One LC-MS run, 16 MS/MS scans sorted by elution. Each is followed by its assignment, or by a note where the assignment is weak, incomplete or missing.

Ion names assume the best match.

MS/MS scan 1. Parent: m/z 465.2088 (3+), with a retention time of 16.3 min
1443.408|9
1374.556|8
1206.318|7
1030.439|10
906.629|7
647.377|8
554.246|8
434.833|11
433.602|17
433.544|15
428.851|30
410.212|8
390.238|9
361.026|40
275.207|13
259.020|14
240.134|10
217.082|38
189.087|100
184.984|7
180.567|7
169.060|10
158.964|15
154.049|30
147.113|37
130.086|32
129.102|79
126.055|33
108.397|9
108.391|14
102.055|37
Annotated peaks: y1 +K at 147.113; y2 +K at 275.207; y3 +D at 390.238; y5 +EK at 647.377; y7(2+) +GD at 410.212; b2 +SE at 217.082; y1-H2O at 129.102; y1-NH3 at 130.086; a2 at 189.087; E immonium at 102.055
Best match: SEEGGDGDEKDKK
Certainty: 0.99
Modifications: none; Elemental formula: C54H88N16O27; Calculated mass: 1392.6005 Da; Error: +2.9 ppm; Bond coverage: 6 of 12; From protein: Plasma membrane calcium-transporting ATPase 1 (Atp2b1, G5E829); Protein positions: 338-350; Neutral mass: 1392.605 Da

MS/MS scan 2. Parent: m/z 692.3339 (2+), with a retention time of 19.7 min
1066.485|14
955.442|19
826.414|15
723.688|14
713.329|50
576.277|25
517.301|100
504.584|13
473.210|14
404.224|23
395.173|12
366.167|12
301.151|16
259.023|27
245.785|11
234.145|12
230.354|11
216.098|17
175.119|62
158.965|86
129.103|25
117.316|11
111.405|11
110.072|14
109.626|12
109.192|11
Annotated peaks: y1 +R at 175.119; y3 +QT at 404.224; y5 +GD at 576.277; y6 +H at 713.329; y7 +L at 826.414; y8 +E at 955.442; b3 +KGD at 301.151; y9-NH3 at 1066.485; H immonium at 110.072
Best match: KGDQELHGDQTR
Certainty: 0.99
Modifications: none; Elemental formula: C55H90N20O22; Calculated mass: 1382.6539 Da; Error: -0.4 ppm; Bond coverage: 7 of 11; From protein: Cell adhesion molecule 3 (Cadm3, Q99N28); Protein positions: 165-176; Neutral mass: 1382.653 Da

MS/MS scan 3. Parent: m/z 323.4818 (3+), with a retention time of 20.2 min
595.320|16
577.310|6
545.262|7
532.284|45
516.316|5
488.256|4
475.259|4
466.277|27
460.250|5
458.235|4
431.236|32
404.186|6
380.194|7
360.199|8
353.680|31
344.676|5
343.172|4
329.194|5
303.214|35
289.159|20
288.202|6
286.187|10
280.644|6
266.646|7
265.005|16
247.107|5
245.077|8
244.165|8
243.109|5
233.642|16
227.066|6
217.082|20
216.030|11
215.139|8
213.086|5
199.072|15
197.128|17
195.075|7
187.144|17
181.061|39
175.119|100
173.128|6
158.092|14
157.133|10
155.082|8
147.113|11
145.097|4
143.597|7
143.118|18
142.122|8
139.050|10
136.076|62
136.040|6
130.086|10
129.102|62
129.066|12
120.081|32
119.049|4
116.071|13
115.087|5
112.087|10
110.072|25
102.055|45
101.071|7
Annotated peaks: y1 +R at 175.119; y2 +K at 303.214; y3 +Y at 466.277; y3(2+) at 233.642; y4 +E at 595.320; b2 +ED at 245.077; y1-NH3 at 158.092; y2-NH3 at 286.187; y2-NH3(2+) at 143.597; y4-H2O at 577.310; y4-H2O(2+) at 289.159; y5-H2O(2+) at 353.680; b2-H2O at 227.066; a1 at 102.055; a2 at 217.082; R-NH3 immonium at 112.087; Y immonium at 136.076
Best match: EDEEYKR
Certainty: 0.99
Modifications: none; Elemental formula: C40H61N11O17; Calculated mass: 967.4247 Da; Error: -1.2 ppm; Bond coverage: 5 of 6; From protein: Acetyl-CoA acetyltransferase, mitochondrial (Acat1, Q8QZT1); Protein positions: 249-255; Neutral mass: 967.424 Da

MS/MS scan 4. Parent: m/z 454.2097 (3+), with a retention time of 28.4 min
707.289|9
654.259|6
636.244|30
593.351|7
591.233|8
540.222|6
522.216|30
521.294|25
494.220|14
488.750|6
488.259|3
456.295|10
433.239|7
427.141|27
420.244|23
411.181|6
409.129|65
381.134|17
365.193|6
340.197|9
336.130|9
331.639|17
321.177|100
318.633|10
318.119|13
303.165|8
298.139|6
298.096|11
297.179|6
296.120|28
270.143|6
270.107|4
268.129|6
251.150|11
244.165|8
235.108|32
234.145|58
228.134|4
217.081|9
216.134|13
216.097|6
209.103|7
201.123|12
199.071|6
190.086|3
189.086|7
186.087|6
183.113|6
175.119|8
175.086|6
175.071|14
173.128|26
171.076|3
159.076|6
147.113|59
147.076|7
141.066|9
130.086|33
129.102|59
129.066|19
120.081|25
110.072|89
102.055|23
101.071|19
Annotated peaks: y1 +K at 147.113; y2 +S at 234.145; y3 +S at 321.177; y4 +V at 420.244; y5 +T at 521.294; b3 +EC[Carbamidomethyl]H at 427.141; b4 +L at 540.222; b5 +N at 654.259; y1-H2O at 129.102; y1-NH3 at 130.086; y2-H2O at 216.134; y3-H2O at 303.165; b3-H2O at 409.129; b4-H2O at 522.216; b5-H2O(2+) at 318.633; b6-H2O at 707.289; a1 at 102.055; int(SS-CO) at 147.076; int(TV-CO) at 173.128; int(SS) at 175.071; int(TV-H2O) at 183.113; int(NA) at 186.087; int(DT-CO) at 189.086; int(DT-H2O) at 199.071; int(TV) at 201.123; int(DT) at 217.081; int(LN) at 228.134; int(HL) at 251.150; int(C[Carbamidomethyl]H) at 298.096; int(HLN) at 365.193; int(C[Carbamidomethyl]HL) at 411.181; H immonium at 110.072
Best match: EC[Carbamidomethyl]HLNADTVSSK
Certainty: 0.99
Modifications: carbamidomethylation on C2; Elemental formula: C54H89N17O22S; Calculated mass: 1359.6089 Da; Error: -1.2 ppm; Bond coverage: 8 of 11; From protein: AP-2 complex subunit beta (Ap2b1, Q9DBG3); Protein positions: 856-867; Neutral mass: 1359.607 Da

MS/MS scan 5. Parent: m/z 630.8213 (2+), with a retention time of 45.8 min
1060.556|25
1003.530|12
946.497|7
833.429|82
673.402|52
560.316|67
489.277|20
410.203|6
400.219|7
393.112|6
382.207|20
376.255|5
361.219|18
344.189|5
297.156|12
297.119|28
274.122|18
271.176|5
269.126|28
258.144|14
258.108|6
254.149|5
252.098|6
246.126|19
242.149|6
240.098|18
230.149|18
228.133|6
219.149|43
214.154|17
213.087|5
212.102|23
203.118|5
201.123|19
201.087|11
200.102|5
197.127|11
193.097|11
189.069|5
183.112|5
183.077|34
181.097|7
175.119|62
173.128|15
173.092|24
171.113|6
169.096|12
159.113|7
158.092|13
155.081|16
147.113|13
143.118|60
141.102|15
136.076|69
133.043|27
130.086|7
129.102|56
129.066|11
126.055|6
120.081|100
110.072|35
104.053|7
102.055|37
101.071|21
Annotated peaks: y1 +R at 175.119; y3 +SV at 361.219; y4 +Q at 489.277; y5 +A at 560.316; y6 +I at 673.402; y7 +C[Carbamidomethyl] at 833.429; y9 +GL at 1003.530; y10 +G at 1060.556; b2 +EA at 201.087; b3 +G at 258.108; y1-NH3 at 158.092; y3-NH3 at 344.189; b2-H2O at 183.077; b3-H2O at 240.098; b4-H2O at 297.119; b5-H2O at 410.203; a1 at 102.055; a2 at 173.092; int(GGL) at 228.133; int(IAQS) at 400.219; Q immonium at 101.071; C(cam) immonium at 133.043
Best match: EAGGLC[Carbamidomethyl]IAQSVR
Certainty: 0.99
Modifications: carbamidomethylation on C6; Elemental formula: C51H89N17O18S; Calculated mass: 1259.6292 Da; Error: -0.9 ppm; Bond coverage: 8 of 11; From protein: Metabotropic glutamate receptor 7 (Grm7, Q68ED2); Protein positions: 244-255; Neutral mass: 1259.628 Da

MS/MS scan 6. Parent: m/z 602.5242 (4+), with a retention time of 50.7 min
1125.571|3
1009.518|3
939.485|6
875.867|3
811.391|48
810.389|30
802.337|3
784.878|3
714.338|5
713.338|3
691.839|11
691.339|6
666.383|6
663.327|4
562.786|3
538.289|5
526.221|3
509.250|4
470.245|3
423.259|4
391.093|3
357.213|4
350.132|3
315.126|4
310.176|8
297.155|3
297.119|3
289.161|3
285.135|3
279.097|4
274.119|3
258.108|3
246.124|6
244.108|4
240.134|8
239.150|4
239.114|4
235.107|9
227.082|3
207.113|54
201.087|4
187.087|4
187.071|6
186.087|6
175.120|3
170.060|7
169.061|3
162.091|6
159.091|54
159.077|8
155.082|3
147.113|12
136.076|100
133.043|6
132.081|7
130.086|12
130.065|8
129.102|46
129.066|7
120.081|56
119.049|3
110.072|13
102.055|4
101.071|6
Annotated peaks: y1 +K at 147.113; y2 +Y at 310.176; y3 +I at 423.259; y4 +D at 538.289; y5 +K at 666.383; y8 +DDI at 1009.518; b2 +AY at 235.107; b3 +D at 350.132; y1-H2O at 129.102; y1-NH3 at 130.086; a2 at 207.113; int(DA-CO) at 159.077; int(DA) at 187.071; int(TH) at 239.114; int(YD) at 279.097; int(HF) at 285.135; int(DIK) at 357.213; int(C[Carbamidomethyl]DD) at 391.093; E immonium at 102.055; H immonium at 110.072; F immonium at 120.081; C(cam) immonium at 133.043; Y immonium at 136.076
Best match: AYDATTHFETTC[Carbamidomethyl]DDIKDIYK
Certainty: 0.90
Modifications: carbamidomethylation on C12; Elemental formula: C105H155N25O38S; Calculated mass: 2406.0686 Da; Error: -0.4 ppm; Bond coverage: 8 of 19; From protein: Rab GDP dissociation inhibitor beta (Gdi2, Q61598); Protein positions: 403-422; Neutral mass: 2406.068 Da
Further peaks fit a co-eluting peptide: FSWGAEGQKPGFGYGGR, charge 3, m/z 600.95; its peaks: y1 at 175.120; y3 at 289.161; y5 at 509.250; y7 at 713.338; y8 at 810.389

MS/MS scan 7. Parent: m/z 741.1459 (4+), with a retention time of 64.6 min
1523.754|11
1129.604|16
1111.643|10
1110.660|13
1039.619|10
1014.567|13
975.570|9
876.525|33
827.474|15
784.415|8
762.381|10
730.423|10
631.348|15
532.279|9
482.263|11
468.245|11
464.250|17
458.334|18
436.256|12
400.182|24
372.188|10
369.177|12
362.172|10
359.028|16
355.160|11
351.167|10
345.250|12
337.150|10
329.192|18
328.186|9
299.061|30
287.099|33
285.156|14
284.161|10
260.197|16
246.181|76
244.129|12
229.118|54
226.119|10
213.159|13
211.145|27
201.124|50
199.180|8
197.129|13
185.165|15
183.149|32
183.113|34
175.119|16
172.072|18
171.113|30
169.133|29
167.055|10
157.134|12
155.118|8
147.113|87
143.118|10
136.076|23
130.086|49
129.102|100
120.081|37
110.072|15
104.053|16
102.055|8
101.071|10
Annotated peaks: y1 +K at 147.113; y2 +V at 246.181; y3 +V at 345.250; y4 +L at 458.334; y8 at 876.525; y14 at 1523.754; y14(2+) at 762.381; b2 +ID at 229.118; b4 +GN at 400.182; y1-H2O at 129.102; y1-NH3 at 130.086; a2 at 201.124; a4 at 372.188; int(PVS) at 284.161; int(GNL) at 285.156; int(DGN) at 287.099; int(VDL) at 328.186; int(PYT) at 362.172; F immonium at 120.081; Y immonium at 136.076
Best match: IDGNLVIRPYTPVSSDDDKGFVDLVVK
Certainty: 0.90
Modifications: none; Elemental formula: C133H213N33O43; Calculated mass: 2960.5495 Da; Error: +1.7 ppm; Bond coverage: 8 of 26; From protein: NADH-cytochrome b5 reductase 3 (Cyb5r3, Q9DCN2); Protein positions: 85-111; Neutral mass: 2960.554 Da

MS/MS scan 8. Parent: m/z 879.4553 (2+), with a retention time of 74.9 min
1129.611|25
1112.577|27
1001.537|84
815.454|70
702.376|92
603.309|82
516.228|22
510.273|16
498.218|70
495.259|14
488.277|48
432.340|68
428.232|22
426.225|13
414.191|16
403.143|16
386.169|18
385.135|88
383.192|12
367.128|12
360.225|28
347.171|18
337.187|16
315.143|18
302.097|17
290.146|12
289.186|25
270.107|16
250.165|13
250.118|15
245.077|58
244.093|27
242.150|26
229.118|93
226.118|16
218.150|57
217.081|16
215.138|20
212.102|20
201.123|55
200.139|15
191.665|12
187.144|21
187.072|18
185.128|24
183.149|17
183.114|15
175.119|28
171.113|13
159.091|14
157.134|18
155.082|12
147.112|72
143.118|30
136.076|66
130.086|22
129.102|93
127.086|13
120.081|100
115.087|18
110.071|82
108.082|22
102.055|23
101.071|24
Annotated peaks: y1 +K at 147.112; y2 +A at 218.150; y3 +A at 289.186; y4 +A at 360.225; y5 +Q at 488.277; y6 +D at 603.309; y7 +V at 702.376; y8 +I at 815.454; y9 +W at 1001.537; b2 +LD at 229.118; b5 +EGT at 516.228; y1-H2O at 129.102; y1-NH3 at 130.086; y2-H2O at 200.139; y10-NH3 at 1112.577; b5-H2O at 498.218; a2 at 201.123; int(EG) at 187.072; int(TI-CO) at 187.144; int(TI) at 215.138; int(DE-CO) at 217.081; int(IQ) at 242.150; int(DQ) at 244.093; int(DE) at 245.077; int(DEG) at 302.097; int(QW) at 315.143; int(DQAA) at 386.169; int(DEGT) at 403.143; Q immonium at 101.071; E immonium at 102.055; W immonium at 159.091
Best match: LDEGTIQWIVDQAAAK
Certainty: 0.99
Modifications: none; Elemental formula: C78H124N20O26; Calculated mass: 1756.8996 Da; Error: -2.0 ppm; Bond coverage: 11 of 15; From protein: Myotubularin-related protein 5 (Sbf1, Q6ZPE2); Protein positions: 508-523; Neutral mass: 1756.896 Da

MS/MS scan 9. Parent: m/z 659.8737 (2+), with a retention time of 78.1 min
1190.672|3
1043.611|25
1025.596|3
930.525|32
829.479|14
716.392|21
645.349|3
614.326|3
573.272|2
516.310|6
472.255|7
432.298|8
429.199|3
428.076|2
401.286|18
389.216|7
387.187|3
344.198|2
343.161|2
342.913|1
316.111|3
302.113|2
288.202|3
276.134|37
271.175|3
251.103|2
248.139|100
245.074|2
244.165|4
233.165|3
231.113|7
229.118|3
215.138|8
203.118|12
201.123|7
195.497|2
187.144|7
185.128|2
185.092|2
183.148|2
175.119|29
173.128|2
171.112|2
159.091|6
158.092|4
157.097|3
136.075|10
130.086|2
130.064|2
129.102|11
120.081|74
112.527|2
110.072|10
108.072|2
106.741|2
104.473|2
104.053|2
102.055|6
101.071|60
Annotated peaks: y1 +R at 175.119; y5 at 716.392; y7 +LT at 930.525; y8 +L at 1043.611; b2 +M[Oxidation]K at 276.134; b3 +L at 389.216; y1-NH3 at 158.092; y8-H2O at 1025.596; a2 at 248.139; int(LT-CO) at 187.144; int(LT) at 215.138; M immonium at 104.053; H immonium at 110.072; F immonium at 120.081
Best match: M[Oxidation]KLLTTRHFR
Certainty: 0.90
Modifications: oxidation on M1; Elemental formula: C58H99N19O14S; Calculated mass: 1317.7340 Da; Error: -0.8 ppm; Bond coverage: 4 of 9; From protein: Serine protease inhibitor A3K (Serpina3k, P07759); Protein positions: 245-254; Neutral mass: 1317.733 Da

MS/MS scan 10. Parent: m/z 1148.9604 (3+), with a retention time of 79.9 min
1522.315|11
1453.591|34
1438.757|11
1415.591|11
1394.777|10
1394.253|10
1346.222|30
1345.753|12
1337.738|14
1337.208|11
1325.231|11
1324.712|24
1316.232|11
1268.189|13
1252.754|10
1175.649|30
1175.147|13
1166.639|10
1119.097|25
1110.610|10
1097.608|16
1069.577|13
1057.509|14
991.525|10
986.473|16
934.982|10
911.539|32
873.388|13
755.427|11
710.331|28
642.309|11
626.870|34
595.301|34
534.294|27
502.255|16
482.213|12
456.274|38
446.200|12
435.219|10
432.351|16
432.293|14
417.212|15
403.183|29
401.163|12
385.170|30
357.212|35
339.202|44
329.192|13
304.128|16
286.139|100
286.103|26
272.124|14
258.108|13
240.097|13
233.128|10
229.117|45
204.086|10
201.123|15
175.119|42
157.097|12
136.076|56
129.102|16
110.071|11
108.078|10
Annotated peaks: y1 +R at 175.119; y3 +PG at 329.192; y8 at 911.539; y8(2+) at 456.274; y11(2+) +LID at 626.870; y21(2+) at 1175.147; b2 +ID at 229.117; b3 +G at 286.139; b6 +VEQ at 642.309; y21-NH3(2+) at 1166.639; y27-NH3(2+) at 1522.315; a2 at 201.123; int(DGV) at 272.124; int(DGVE) at 401.163; y21(2+) iso1 at 1175.649
Best match: IDGVEQLNNILVIGMTNRPDLIDEALLRPGR
Certainty: 0.90
Modifications: none; Elemental formula: C149H254N44O47S; Calculated mass: 3443.8559 Da; Error: +1.0 ppm; Bond coverage: 8 of 30; From protein: Vesicle-fusing ATPase (Nsf, P46460); Protein positions: 358-388; Neutral mass: 3443.859 Da

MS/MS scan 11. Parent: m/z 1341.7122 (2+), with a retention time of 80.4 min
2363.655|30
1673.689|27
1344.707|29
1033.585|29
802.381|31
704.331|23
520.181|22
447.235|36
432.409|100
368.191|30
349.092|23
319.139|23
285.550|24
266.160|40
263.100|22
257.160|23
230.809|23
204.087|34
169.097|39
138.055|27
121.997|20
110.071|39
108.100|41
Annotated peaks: y2 +YH at 319.139; y3 +K at 447.235; b2 +DF at 263.100; b8 at 802.381; int(PAAQ) at 368.191; H immonium at 110.071
Best match: DFTPAAQAAFQKVVAGVAAALAHKYH
Certainty: 0.60
Neutral mass: 2681.410 Da

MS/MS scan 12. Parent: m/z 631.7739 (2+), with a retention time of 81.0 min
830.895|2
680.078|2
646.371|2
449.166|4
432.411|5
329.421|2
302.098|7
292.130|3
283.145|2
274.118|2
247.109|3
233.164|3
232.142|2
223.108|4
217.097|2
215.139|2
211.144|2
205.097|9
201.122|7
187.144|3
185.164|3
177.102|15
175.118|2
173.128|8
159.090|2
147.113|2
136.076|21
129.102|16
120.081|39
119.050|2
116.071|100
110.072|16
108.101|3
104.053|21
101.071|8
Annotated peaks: y1 +P at 116.071; y2 +M at 247.109; b2 +GF at 205.097; b3 +S at 292.130; b3-H2O at 274.118; a2 at 177.102; int(GED) at 302.098; int(FGED) at 449.166; M immonium at 104.053; F immonium at 120.081; Y immonium at 136.076
Best match: GFSYFGEDLMP
Certainty: 0.90
Modifications: none; Elemental formula: C59H79N11O18S; Calculated mass: 1261.5325 Da; Error: +0.6 ppm; Bond coverage: 4 of 10; From protein: Protein kinase C epsilon type (Prkce, P16054); Protein positions: 727-737; Neutral mass: 1261.533 Da

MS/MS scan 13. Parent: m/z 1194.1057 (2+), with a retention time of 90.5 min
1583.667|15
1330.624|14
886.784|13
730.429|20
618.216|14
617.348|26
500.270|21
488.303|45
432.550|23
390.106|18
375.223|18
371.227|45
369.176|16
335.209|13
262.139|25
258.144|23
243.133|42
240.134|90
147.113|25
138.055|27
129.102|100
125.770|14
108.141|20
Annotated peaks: y1 +K at 147.113; y2 +D at 262.139; y3 +L at 375.223; y4 +L at 488.303; y5 +E at 617.348; y6 +L at 730.429; b2 +EK at 258.144; b3 +I at 371.227; b4 +E at 500.270; y1-H2O at 129.102; b2-H2O at 240.134; int(IE) at 243.133; int(C[Carbamidomethyl]ND) at 390.106
Best match: EKIEAELQDIC[Carbamidomethyl]NDVLELLDK
Certainty: 0.90
Modifications: carbamidomethylation on C11; Elemental formula: C102H171N25O38S; Calculated mass: 2386.1938 Da; Error: +1.3 ppm; Bond coverage: 9 of 19; From protein: 14-3-3 protein beta/alpha (Ywhab, Q9CQV8); Protein positions: 86-105; Neutral mass: 2386.197 Da

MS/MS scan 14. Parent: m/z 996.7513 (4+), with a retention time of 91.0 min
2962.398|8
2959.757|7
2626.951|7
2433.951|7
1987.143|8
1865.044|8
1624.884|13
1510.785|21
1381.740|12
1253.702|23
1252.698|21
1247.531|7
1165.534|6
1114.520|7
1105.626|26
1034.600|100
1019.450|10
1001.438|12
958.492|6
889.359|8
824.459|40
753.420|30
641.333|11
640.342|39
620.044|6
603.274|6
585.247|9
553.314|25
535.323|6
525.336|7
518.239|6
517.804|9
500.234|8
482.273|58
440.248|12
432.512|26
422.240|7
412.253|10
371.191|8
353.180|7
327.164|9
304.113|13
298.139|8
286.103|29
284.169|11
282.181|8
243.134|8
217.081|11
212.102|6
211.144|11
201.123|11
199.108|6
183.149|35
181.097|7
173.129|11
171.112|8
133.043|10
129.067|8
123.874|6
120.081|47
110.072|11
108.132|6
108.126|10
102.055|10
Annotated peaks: y2 +HK at 284.169; y4 +PT at 482.273; y5 +A at 553.314; y6 +S at 640.342; y7 +L at 753.420; y8 +A at 824.459; y10 +PI at 1034.600; y10(2+) at 517.804; y11 +A at 1105.626; y12 +F at 1252.698; y13 +E at 1381.740; y14 +E at 1510.785; y18 at 1865.044; b2 +TD at 217.081; b3 +S at 304.113; b5 +LT at 518.239; b10 at 1019.450; b3-H2O at 286.103; b5-H2O at 500.234; b10-H2O at 1001.438; b11-H2O at 1114.520; int(AG) at 129.067; int(GL) at 171.112; int(SL-CO) at 173.129; int(PT-H2O) at 181.097; int(PI-CO) at 183.149; int(PT) at 199.108; int(SL) at 201.123; int(PI) at 211.144; int(NP) at 212.102; int(LE) at 243.134; int(API) at 282.181; int(PTAG) at 327.164; int(PTAGL) at 440.248; E immonium at 102.055; H immonium at 110.072; F immonium at 120.081; C(cam) immonium at 133.043; y12 iso1 at 1253.702
Best match: TDSLTGEDSLLDC[Carbamidomethyl]SLLSNPTAGLLEEFAPIALSAPTHK
Certainty: 0.90
Modifications: carbamidomethylation on C13; Elemental formula: C173H279N43O62S; Calculated mass: 3982.9721 Da; Error: +1.0 ppm; Bond coverage: 16 of 37; From protein: AP2-associated protein kinase 1 (Aak1, Q3UHJ0); Protein positions: 854-891; Neutral mass: 3982.976 Da

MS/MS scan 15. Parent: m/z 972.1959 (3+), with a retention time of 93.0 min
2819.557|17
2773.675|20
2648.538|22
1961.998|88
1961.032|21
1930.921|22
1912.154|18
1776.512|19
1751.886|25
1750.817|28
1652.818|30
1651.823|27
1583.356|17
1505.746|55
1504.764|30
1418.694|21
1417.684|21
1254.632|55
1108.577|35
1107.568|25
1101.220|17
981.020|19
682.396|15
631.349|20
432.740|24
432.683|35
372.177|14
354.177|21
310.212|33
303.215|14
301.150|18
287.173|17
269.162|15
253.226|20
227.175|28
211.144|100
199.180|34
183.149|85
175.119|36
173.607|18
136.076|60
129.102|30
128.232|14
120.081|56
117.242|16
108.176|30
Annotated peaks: y1 +R at 175.119; y2 +K at 303.215; y5 +AQE at 631.349; y9 at 1107.568; y10 +F at 1254.632; y11 +Y at 1417.684; y12 +S at 1504.764; y13 +F at 1651.823; y16 +PIV at 1961.032; y16(2+) at 981.020; b2 +LL at 227.175; a2 at 199.180; int(SGVG) at 301.150; int(PIV) at 310.212; F immonium at 120.081; Y immonium at 136.076; y11 iso1 at 1418.694; y13 iso1 at 1652.818
Best match: LLSGVGIGGSIPIVFSYFSEFLAQEKR
Certainty: 0.90
Modifications: none; Elemental formula: C137H212N32O38; Calculated mass: 2913.5640 Da; Error: +0.6 ppm; Bond coverage: 10 of 26; From protein: Synaptic vesicle glycoprotein 2A (Sv2a, Q9JIS5); Protein positions: 263-289; Neutral mass: 2913.566 Da

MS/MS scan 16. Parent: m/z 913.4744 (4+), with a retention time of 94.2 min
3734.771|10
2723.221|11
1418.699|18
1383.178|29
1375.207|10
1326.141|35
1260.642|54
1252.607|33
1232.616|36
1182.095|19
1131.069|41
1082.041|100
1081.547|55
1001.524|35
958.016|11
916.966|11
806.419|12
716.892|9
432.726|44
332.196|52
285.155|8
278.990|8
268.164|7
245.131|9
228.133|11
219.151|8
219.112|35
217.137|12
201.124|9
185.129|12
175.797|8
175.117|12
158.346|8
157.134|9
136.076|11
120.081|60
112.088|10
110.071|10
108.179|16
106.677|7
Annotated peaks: y1 +R at 175.117; y8 at 806.419; y17(2+) at 958.016; y18(2+) +S at 1001.524; y19(2+) +C[Carbamidomethyl] at 1081.547; y20(2+) +V at 1131.069; y23(2+) +GTT at 1260.642; y24(2+) +M at 1326.141; b3 +GAV at 228.133; b4 +G at 285.155; int(PGL) at 268.164; int(ALF) at 332.196; H immonium at 110.071; R-NH3 immonium at 112.088; F immonium at 120.081; Y immonium at 136.076; y19(2+) iso1 at 1082.041
Best match: GAVGSLALFALMGTTVC[Carbamidomethyl]SAFQHLGWIRPGLGYGSR
Certainty: 0.90
Modifications: carbamidomethylation on C17; Elemental formula: C165H256N46O44S2; Calculated mass: 3649.8650 Da; Error: +1.0 ppm; Bond coverage: 10 of 34; From protein: Glutathione S-transferase 3, mitochondrial (Mgst3, Q9CPU4); Protein positions: 115-149; Neutral mass: 3649.868 Da

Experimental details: The biological material was derived from Mus musculus. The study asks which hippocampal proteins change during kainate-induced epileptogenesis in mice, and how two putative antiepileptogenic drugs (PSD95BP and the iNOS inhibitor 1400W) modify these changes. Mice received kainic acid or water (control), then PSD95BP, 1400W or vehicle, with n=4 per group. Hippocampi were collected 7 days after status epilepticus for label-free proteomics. Hippocampi homogenised in 25 mM ammonium bicarbonate, digested in-solution with trypsin, and analysed by label-free LC-MS/MS on a Q Exactive. Sample conditions: strain: C57BL/6J; material: hippocampus; time: 7 days after status epilepticus induction. The peptides result from digestion with trypsin. The instrument in this experiment was Q Exactive.